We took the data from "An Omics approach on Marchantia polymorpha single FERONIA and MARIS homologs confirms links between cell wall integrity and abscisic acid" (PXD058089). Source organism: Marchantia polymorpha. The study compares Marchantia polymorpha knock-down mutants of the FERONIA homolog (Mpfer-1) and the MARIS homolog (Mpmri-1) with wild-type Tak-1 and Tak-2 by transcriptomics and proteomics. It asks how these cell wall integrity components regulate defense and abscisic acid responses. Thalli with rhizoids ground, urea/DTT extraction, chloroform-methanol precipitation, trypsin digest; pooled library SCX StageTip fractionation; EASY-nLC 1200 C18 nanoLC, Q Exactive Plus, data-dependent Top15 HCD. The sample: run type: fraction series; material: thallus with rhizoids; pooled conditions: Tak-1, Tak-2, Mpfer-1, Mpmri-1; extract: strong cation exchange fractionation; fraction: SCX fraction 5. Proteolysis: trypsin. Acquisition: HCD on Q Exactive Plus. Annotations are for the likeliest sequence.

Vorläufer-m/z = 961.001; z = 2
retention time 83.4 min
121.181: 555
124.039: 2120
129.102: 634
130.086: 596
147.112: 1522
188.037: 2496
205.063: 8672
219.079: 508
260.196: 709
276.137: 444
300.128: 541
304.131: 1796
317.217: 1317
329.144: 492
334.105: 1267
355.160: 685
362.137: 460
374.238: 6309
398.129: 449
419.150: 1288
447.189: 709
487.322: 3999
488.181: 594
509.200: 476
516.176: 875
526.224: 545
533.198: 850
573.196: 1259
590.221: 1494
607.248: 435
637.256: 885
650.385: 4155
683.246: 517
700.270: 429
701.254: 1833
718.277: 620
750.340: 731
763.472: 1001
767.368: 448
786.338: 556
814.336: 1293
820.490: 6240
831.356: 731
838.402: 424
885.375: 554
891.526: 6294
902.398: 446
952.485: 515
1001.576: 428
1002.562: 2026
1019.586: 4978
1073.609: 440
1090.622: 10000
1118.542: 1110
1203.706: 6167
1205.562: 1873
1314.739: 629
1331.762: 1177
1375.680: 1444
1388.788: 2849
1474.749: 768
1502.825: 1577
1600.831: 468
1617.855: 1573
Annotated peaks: y_11 = 1090.622; b_2 = 205.063; y_4 = 374.238; y_9 = 891.526; y_8 = 820.490; y_12 = 1203.706; y_10 = 1019.586; y_6 = 650.385; y_5 = 487.322; y_14 = 1388.788; y_10-NH3 = 1002.562; b_7-NH3 = 701.254; b_3 = 304.131; y_15 = 1502.825; y_16 = 1617.855; y_1 = 147.112; b_6 = 590.221; y_3 = 317.217; b_8-NH3 = 814.336; b_6-NH3 = 573.196; y_13 = 1331.762; y_7 = 763.472; b_5-NH3 = 516.176; b_5 = 533.198; b_8 = 831.356; y_2 = 260.196; b_4-CH4SO = 355.160; y_1-H2O = 129.102; y_13-NH3 = 1314.739; b_7 = 718.277; y_1-NH3 = 130.086; b_9-NH3 = 885.375; b_6-CH4SO = 526.224; internal NGQ = 300.128; precursor-NH3 2+ = 952.485; internal VDN = 329.144; y_16-NH3 = 1600.831; internal M(+15.99)VD = 362.137; b_8-CH4SO = 767.368; b_9 = 902.398; a_3 = 276.137; b_7-H2O = 700.270; b_9-CH4SO = 838.402
Peptide matches:
1) GM(+15.99)VDNGQLAQAGLYLGGLK (confidence 0.99)
PTMs: oxidation on M2; Elemental formula: C83H137N23O27S; Calculated mass: 1919.9775 Da; Explained intensity: 82%; Cleavages seen: 17 of 18; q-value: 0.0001; Taxon: Marchantia polymorpha; Precursor neutral mass: 1919.987 Da
Probably mixed in: AM(+15.99)DIVGISPEEQEAIFR/2 at m/z 960.97, with b_2 = 219.079; b_3 = 334.105; b_4 = 447.189; y_9 = 1118.542; y_12 = 1375.680; y_13 = 1474.749